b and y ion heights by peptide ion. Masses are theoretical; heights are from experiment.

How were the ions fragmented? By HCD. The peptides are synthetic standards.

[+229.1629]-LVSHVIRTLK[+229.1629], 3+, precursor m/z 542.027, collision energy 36
333.710, 592 "b4++"
343.254, 382 "b1"
376.276, 999 "y1"
383.245, 247 "b5++"
430.300, 86 "y5++"
439.787, 234 "b6++"
442.323, 148 "b2"
479.834, 25 "y6++"
489.360, 271 "y2"
517.837, 160 "b7++"
529.355, 271 "b3"
548.364, 62 "y7++"
590.407, 444 "y3"
591.880, 136 "y8++"
624.903, 99 "b9++"
641.414, 419 "y9++"
666.414, 345 "b4"
765.482, 148 "b5"
878.566, 37 "b6"

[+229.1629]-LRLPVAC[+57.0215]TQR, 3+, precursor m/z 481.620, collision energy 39
175.119, 704 "y1"
250.181, 999 "b2++"
282.632, 33 "y4++"
303.178, 82 "y2"
306.723, 65 "b3++"
343.254, 131 "b1"
355.250, 115 "b4++"
404.225, 180 "y3"
404.784, 246 "b5++"
416.211, 115 "y7++"
440.303, 410 "b6++"
499.355, 33 "b2"
520.318, 360 "b7++"
550.803, 49 "y9++"
564.256, 393 "y4"
570.842, 197 "b8++"
635.293, 982 "y5"
734.361, 295 "y6"
808.561, 33 "b5"
831.414, 475 "y7"
879.598, 33 "b6"
944.498, 115 "y8"
1039.628, 33 "b7"
1140.676, 16 "b8"

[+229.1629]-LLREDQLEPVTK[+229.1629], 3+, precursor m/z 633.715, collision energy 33
306.723, 10 "b3++"
337.226, 200 "y4++"
343.254, 30 "b1"
371.245, 10 "b4++"
376.276, 90 "y1"
428.758, 829 "b5++"
456.338, 30 "b2"
477.323, 320 "y2"
492.787, 180 "b6++"
549.329, 140 "b7++"
576.392, 100 "y3"
613.851, 999 "b8++"
662.377, 110 "b9++"
673.445, 709 "y4"
711.911, 90 "b10++"
762.435, 10 "b11++"
778.946, 50 "y11++"
802.487, 70 "y5"
856.509, 60 "b5"
915.571, 30 "y6"
984.568, 30 "b6"
1043.630, 120 "y7"
1097.652, 30 "b7"
1226.694, 160 "b8"
1422.815, 10 "b10"

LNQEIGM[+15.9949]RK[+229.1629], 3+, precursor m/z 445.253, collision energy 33
228.134, 246 "b2"
266.692, 29 "y2++"
340.210, 29 "y3++"
356.193, 58 "b3"
368.720, 594 "y4++"
376.276, 72 "y1"
425.263, 622 "y5++"
485.235, 14 "b4"
489.784, 478 "y6++"
553.813, 999 "y7++"
610.835, 970 "y8++"

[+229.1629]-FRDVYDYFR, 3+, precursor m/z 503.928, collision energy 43
175.119, 619 "y1"
267.173, 150 "b2++"
322.187, 130 "y2"
324.687, 519 "b3++"
374.221, 70 "b4++"
377.239, 120 "b1"
455.753, 90 "b5++"
485.251, 639 "y3"
513.266, 999 "b6++"
533.340, 10 "b2"
594.798, 40 "b7++"
600.278, 220 "y4"
648.367, 20 "b3"
763.341, 160 "y5"
862.409, 70 "y6"
977.436, 50 "y7"
1025.525, 50 "b6"

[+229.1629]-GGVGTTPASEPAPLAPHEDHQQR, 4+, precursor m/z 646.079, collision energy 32
175.119, 83 "y1"
303.178, 42 "y2"
344.213, 42 "b2"
431.236, 21 "y3"
443.222, 125 "y11+++"
443.282, 104 "b3"
475.215, 62 "y7++"
499.252, 62 "y13+++"
500.303, 125 "b4"
523.742, 354 "y8++"
559.260, 146 "y9++"
568.295, 229 "y4"
601.351, 333 "b5"
615.802, 42 "y10++"
627.306, 187 "y17+++"
664.329, 978 "y11++"
699.847, 166 "y12++"
702.398, 999 "b6"
748.374, 999 "y13++"
812.365, 62 "y6"
812.895, 42 "y14++"
856.411, 229 "y15++"
870.488, 125 "b8"
891.930, 146 "y16++"
940.456, 187 "y17++"
949.423, 42 "y7"
957.520, 21 "b9"
1046.476, 624 "y8"
1086.563, 104 "b10"
1117.513, 125 "y9"
1230.597, 21 "y10"
1327.650, 104 "y11"
1495.740, 21 "y13"

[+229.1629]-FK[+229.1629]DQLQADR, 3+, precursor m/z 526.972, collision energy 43
175.119, 999 "y1"
290.146, 50 "y2"
361.183, 80 "y3"
367.752, 50 "b2++"
377.239, 90 "b1"
425.265, 779 "b3++"
489.295, 440 "b4++"
545.837, 170 "b5++"
601.838, 50 "y8++"
602.326, 100 "y5"
609.866, 140 "b6++"
645.385, 30 "b7++"
702.898, 120 "b8++"
730.384, 280 "y6"
845.411, 60 "y7"
849.523, 20 "b3"
977.582, 10 "b4"

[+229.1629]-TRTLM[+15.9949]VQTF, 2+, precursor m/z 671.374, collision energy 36
166.086, 999 "y1"
267.134, 789 "y2"
331.218, 79 "b1"
351.229, 184 "b4++"
395.193, 79 "y3"
424.747, 473 "b5++"
474.281, 184 "b6++"
487.319, 158 "b2"
538.310, 868 "b7++"
588.367, 131 "b3"
588.834, 263 "b8++"
701.451, 263 "b4"
848.486, 263 "b5"
947.555, 315 "b6"
1075.613, 210 "b7"